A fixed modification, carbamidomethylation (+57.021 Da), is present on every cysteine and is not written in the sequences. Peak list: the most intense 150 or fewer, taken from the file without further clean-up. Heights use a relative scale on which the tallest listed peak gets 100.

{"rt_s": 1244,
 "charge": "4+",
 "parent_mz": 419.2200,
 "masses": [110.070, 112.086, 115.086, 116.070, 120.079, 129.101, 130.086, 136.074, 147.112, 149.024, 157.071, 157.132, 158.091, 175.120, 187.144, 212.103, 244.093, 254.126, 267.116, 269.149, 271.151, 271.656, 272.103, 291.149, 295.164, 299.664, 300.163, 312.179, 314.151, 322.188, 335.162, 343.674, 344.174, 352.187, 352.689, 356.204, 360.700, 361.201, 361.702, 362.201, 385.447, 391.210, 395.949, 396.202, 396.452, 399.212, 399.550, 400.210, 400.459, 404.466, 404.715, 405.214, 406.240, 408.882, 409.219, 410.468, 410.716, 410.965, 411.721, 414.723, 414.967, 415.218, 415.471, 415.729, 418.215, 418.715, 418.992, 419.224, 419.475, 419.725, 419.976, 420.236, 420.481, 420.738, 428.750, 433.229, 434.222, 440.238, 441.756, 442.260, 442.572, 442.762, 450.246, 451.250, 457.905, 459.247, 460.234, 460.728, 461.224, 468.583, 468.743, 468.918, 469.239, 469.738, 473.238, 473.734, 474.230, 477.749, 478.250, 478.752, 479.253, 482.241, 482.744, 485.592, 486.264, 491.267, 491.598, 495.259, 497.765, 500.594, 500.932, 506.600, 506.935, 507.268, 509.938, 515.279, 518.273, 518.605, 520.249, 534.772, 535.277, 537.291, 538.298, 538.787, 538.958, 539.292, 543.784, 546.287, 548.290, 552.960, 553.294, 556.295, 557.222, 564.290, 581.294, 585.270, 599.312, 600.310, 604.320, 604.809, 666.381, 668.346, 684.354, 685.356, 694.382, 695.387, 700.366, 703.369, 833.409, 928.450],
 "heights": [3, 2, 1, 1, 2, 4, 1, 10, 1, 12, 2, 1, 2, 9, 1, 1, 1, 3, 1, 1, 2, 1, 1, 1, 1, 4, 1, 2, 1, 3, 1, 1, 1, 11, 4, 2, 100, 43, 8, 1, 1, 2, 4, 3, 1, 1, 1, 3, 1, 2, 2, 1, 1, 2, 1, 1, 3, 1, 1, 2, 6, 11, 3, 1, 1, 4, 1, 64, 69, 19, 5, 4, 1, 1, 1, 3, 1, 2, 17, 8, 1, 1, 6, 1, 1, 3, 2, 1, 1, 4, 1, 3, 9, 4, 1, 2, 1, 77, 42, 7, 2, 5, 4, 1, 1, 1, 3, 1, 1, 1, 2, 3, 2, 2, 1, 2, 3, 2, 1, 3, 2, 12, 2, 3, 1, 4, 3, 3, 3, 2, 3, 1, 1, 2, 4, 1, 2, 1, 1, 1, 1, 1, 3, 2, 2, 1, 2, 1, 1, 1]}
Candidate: NRGNRLQDNRQFR - highly likely, 90%
Mods: none | Monoisotopic mass: 1672.8618 Da | Error: -6.5 ppm | Share of listed intensity explained: 74% | Bond coverage: 8 of 12 | Measured neutral mass: 1672.851 Da
Peak assignments:
175.120 → y1+ +R
322.188 → y2+ +F
450.246 → y3+ +Q
360.700 → y5++ +NR
482.241 → y7++ +QD
538.787 → y8++ +L
468.583 → y11+++ +GNR
271.151 → b2+ +NR
299.664 → b5++ +GNR
356.204 → b6++ +L
477.749 → b8++ +QD
534.772 → b9++ +N
408.882 → b10+++ +R
500.594 → b12+++ +QF
158.091 → y1-NH3+
295.164 → y4-NH3++
703.369 → y5-NH3+
352.187 → y5-NH3++
473.238 → y7-H2O++
473.734 → y7-NH3++
254.126 → b2-NH3+
581.294 → b5-NH3+
291.149 → b5-NH3++
694.382 → b6-NH3+
468.743 → b8-H2O++
469.239 → b8-NH3++
668.346 → b11-NH3++
414.723 → precursor-H2O++++
414.967 → precursor-NH3++++
419.224 → precursor++++
244.093 → int(QD)
399.212 → int(NRQ)
112.086 → R-NH3 immonium
120.079 → F immonium
300.163 → b5++ isotope
352.689 → y5-NH3++ isotope
361.201 → y5++ isotope
361.702 → y5++ 2nd isotope
362.201 → y5++ 3rd isotope
409.219 → b10+++ isotope
415.218 → precursor-NH3++++ isotope
415.471 → precursor-NH3++++ 2nd isotope
419.475 → precursor++++ isotope
419.725 → precursor++++ 2nd isotope
419.976 → precursor++++ 3rd isotope
451.250 → y3+ isotope
468.918 → y11+++ isotope
469.738 → b8-NH3++ isotope
478.250 → b8++ isotope
478.752 → b8++ 2nd isotope
479.253 → b8++ 3rd isotope
482.744 → y7++ isotope
535.277 → b9++ isotope
539.292 → y8++ isotope
695.387 → b6-NH3+ isotope

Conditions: Sample source (organism): Homo sapiens. Proteins were digested with trypsin. Peptide fragmentation: HCD.